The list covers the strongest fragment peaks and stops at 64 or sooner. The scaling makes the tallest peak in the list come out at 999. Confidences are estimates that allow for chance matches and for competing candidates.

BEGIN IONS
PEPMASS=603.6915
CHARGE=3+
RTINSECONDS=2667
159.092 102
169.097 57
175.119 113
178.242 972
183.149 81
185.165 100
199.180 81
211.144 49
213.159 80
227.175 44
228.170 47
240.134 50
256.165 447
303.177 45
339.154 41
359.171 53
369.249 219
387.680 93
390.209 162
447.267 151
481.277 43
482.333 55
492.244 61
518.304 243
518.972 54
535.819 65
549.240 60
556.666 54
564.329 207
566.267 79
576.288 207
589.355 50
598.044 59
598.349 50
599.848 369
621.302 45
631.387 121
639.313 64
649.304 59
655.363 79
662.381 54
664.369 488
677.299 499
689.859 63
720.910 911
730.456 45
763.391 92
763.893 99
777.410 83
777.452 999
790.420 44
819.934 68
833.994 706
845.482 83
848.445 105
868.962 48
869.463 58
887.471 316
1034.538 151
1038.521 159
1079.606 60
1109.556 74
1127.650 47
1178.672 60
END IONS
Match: [+43.0058]-VLLLEAGPKDVLAGSKR (likely)
Marked peaks:
- 175.119: y(1)
- 185.165: internal VL-CO
- 199.180: internal LL-CO
- 213.159: internal VL
- 227.175: internal LL
- 228.170: a(2)
- 256.165: b(2)
- 369.249: b(3)
- 447.267: y(4)
- 482.333: b(4)
- 518.304: y(5)
- 535.819: y(10) 2+
- 564.329: y(11) 2+
- 599.848: y(12) 2+
- 631.387: y(6)
- 655.363: y(13)-H2O 2+
- 664.369: y(13) 2+
- 720.910: y(14) 2+
- 730.456: y(7)
- 777.452: y(15) 2+
- 833.994: y(16) 2+
- 845.482: y(8)
- 1079.606: b(10)
- 1127.650: y(11)
- 1178.672: b(11)

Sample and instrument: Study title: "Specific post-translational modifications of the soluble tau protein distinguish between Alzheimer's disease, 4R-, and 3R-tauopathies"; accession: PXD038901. Sample source (organism): Homo sapiens. The sample: material: post mortem brain cortex. Protease for the digest: trypsin. MS instrument: Orbitrap Fusion Lumos | fragmentation: HCD.